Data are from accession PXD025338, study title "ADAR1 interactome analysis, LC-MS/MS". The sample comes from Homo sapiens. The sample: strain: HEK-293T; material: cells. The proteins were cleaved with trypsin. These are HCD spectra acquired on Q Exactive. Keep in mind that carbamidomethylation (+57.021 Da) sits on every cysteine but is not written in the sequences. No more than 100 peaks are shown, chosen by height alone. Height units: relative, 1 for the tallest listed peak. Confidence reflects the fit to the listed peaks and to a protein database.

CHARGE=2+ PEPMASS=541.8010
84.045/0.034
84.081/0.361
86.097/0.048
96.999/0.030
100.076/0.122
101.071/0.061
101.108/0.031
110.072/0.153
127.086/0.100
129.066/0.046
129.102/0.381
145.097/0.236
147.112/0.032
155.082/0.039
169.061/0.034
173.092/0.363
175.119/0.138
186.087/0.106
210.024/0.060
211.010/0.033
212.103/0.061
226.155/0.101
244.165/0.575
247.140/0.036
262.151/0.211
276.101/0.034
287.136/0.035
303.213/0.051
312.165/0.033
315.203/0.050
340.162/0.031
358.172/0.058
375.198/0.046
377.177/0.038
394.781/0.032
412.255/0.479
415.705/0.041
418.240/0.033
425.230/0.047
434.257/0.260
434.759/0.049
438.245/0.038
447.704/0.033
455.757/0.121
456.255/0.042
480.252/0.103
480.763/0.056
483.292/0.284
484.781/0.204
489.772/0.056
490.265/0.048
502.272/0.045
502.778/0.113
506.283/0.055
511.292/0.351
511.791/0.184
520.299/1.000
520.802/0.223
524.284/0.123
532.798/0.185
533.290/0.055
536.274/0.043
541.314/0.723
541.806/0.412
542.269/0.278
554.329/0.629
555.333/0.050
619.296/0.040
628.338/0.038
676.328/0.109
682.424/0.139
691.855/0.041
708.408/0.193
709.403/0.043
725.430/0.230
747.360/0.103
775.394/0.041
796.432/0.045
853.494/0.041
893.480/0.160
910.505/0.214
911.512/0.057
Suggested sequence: ATGQK[Carbamyl]AAPAPK
Conf.: probable
Theoretical neutral mass: 1081.5880 Da
Error: -0.5 ppm
Intensity explained: 46%
Bond coverage: 10 of 10
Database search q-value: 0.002
Protein match: Large ribosomal subunit protein eL14 (RPL14, P50914)
Taxon: Homo sapiens
Residues the ladder does not order: none
Peaks accounted for: y6+ at 554.329, y2+ at 244.165, y4+ at 412.255, y1-H2O+ at 129.102, b2+ at 173.092, immonium K-NH3 at 84.081, y5+ at 483.292, a2+ at 145.097, y7+ at 725.430, y9+ at 910.505, y7-NH3+ at 708.408, p-H2O++ at 532.798, y9-NH3+ at 893.480, y9++ at 455.757, internal GQ at 186.087, y2-H2O+ at 226.155, b3-H2O+ at 212.103, immonium Q at 101.071, b4+ at 358.172, y9+ iso1 at 911.512, y10++ at 506.283, p-NH3++ at 533.290, y6+ iso1 at 555.333, y3+ at 315.203, y9++ iso1 at 456.255, y8+ at 853.494, b2-H2O+ at 155.082, internal TGQ at 287.136, immonium Q-NH3 at 84.045, y1+ at 147.112, immonium K at 101.108, b4-H2O+ at 340.162